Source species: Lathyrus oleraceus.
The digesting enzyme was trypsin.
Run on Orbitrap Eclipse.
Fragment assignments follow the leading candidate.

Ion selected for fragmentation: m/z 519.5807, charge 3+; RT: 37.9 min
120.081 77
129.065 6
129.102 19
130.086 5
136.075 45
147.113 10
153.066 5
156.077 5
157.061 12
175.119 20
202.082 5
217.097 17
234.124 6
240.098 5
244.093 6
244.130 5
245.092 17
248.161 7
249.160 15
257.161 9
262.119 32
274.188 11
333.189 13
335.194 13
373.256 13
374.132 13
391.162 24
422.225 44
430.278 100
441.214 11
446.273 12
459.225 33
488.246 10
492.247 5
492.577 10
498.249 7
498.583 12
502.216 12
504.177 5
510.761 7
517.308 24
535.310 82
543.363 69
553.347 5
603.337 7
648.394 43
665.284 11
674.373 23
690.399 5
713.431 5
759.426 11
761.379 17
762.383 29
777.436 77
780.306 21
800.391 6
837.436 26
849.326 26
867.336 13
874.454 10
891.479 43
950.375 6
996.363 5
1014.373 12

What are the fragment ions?
430.278 -> y4, 777.436 -> y7, 543.363 -> y5, 136.075 -> imm Y, 849.326 -> b7-H2O, 780.306 -> b6, 175.119 -> y1, 867.336 -> b7, 373.256 -> y3, 498.583 -> parent-CH4SO+++ isotope, 1014.373 -> b8, 502.216 -> b4, 759.426 -> y7-H2O, 665.284 -> b5, 274.188 -> y2, 874.454 -> y8-H2O, 257.161 -> y2-NH3, 498.249 -> parent-CH4SO+++, 950.375 -> b8-CH4SO, 244.130 -> b2, 713.431 -> y7-CH4SO, 996.363 -> b8-H2O, 690.399 -> y6

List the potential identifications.
  KDEEYDSM[+15.9949]LGVVR (prob. 99%)
Probably mixed in: FNEIISSTK, charge 2, m/z 519.78; its peaks: 147.113 -> y1, 248.161 -> y2, 262.119 -> b2, 335.194 -> y3, 391.162 -> b3, 422.225 -> y4, 535.310 -> y5, 648.394 -> y6, 891.479 -> y8